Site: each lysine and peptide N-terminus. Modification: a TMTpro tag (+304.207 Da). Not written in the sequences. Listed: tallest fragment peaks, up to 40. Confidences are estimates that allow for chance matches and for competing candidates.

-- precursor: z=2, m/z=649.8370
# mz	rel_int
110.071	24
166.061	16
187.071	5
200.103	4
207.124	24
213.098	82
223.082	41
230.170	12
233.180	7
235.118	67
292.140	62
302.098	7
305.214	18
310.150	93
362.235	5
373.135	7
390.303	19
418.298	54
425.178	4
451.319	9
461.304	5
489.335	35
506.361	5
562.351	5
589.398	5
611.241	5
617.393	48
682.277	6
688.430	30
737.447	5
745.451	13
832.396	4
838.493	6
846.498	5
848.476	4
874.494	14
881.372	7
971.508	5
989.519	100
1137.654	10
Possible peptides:
1. IAQAGEDPHG | 99%
Molecular formula: C49[13C]7H88N14[15N]2O19; Calculated monoisotopic mass: 1297.6587 Da; Precursor mass error: +0.6 ppm; Intensity explained: 85%; Bond coverage: 8 of 9; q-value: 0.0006; Protein: Retinoic acid receptor responder protein 2 (Rarres2, Q9DD06); Location: 137-146; Precursor neutral mass: 1297.659 Da; Order not shown by the fragments: H9-G10
Fragment matches: y2+ (213.10), y3+ (310.15), y4+ (425.18), y6+ (611.24), y7+ (682.28), y9+ (881.37), b1+ (418.30), b2+ (489.34), b3+ (617.39), b4+ (688.43), b5+ (745.45), b6+ (874.49), b7+ (989.52), y3-H2O+ (292.14), b7-H2O+ (971.51), a1+ (390.30), a3+ (589.40), a6+ (846.50), int GE (187.07), int AQ (200.10), int PH-CO (207.12), int PH (235.12), int GED (302.10), int AGED (373.14), Imm-H (110.07), cleaved tag (305.21)

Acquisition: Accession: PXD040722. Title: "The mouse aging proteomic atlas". Sample species: Mus musculus. Recorded for this sample: strain: C57BL/6J; genotype: wild type; mixed in run: ages 6, 15, 24 and 30 months. Peptides were produced with trypsin as the protease. MS used: Orbitrap Fusion Lumos.